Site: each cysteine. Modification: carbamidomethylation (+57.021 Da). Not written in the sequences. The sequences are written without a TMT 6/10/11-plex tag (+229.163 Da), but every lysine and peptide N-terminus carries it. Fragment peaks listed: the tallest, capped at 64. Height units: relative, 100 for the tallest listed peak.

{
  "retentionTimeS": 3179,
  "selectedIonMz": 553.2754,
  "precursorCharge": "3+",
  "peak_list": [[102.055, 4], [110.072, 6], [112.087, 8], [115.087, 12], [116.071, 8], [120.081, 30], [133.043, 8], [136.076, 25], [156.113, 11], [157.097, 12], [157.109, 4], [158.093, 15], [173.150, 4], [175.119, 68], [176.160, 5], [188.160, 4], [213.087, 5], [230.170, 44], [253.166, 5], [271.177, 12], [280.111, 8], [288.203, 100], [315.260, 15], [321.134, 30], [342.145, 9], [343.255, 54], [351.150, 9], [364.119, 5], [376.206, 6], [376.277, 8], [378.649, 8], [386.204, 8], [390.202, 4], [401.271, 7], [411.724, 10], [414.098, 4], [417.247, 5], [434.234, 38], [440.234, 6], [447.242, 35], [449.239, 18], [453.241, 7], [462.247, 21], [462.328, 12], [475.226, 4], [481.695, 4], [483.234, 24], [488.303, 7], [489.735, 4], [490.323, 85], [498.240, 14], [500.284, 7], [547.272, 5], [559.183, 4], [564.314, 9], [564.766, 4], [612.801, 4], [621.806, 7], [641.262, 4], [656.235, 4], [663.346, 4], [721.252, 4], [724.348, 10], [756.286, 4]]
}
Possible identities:
1. LFPPSADYPDLR + a calcium ion in place of two protons (+37.947 Da) (site open)	0.90
Neutral mass: 1656.804 Da
Interpreted peaks:
112.087  imm R-NH3
120.081  imm F
136.076  imm Y
157.109  y1-H2O
158.093  y1-NH3
175.119  y1
213.087  int. PD
230.170  whole tag
271.177  y2-NH3
288.203  y2
315.260  a1
343.255  b1
386.204  y3-NH3
414.098  int. D[Cation:Ca]YP
462.328  a2
490.323  b2
500.284  y4
547.272  parent-H2O(3+)
663.346  y5

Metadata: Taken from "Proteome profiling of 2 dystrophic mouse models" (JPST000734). Material from Mus musculus was analysed. Sample details: strain: C57BL/6 background; material: tibialis anterior muscle; health: mixed: healthy and Duchenne muscular dystrophy models; multiplexed genotypes: wild type, mdx, mdx52 (3 mice each); fraction: IEF fraction 27. The proteins underwent trypsin digestion. MS2 spectra: HCD, acquired on Q Exactive.